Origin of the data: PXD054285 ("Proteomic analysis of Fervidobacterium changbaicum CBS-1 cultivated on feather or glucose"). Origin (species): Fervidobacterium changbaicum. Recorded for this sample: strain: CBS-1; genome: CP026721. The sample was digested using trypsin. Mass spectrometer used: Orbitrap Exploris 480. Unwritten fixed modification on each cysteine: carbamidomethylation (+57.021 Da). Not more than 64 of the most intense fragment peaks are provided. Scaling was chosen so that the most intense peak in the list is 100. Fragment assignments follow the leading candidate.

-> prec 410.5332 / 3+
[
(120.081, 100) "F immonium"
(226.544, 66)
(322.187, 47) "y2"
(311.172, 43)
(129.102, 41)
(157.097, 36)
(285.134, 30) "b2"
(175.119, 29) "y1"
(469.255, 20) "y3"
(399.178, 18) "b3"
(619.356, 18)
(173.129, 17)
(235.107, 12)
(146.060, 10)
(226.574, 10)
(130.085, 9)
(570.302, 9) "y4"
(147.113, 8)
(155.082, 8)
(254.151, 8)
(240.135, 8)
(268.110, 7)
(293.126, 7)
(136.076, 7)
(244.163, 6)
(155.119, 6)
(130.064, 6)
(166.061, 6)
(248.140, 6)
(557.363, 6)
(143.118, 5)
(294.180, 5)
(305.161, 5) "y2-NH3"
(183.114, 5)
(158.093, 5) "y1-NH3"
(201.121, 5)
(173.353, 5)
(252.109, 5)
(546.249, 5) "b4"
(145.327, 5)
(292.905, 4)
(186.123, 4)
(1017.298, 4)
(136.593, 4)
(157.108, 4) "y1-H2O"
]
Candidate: FHNFNTFFR - 0.99
Formula: C60H76N16O13; Calculated monoisotopic mass: 1228.5778 Da; Explained intensity: 40%; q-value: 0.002; Protein: GTPase (CBS1_02390, A0ABX5QQP5); Protein positions: 18-26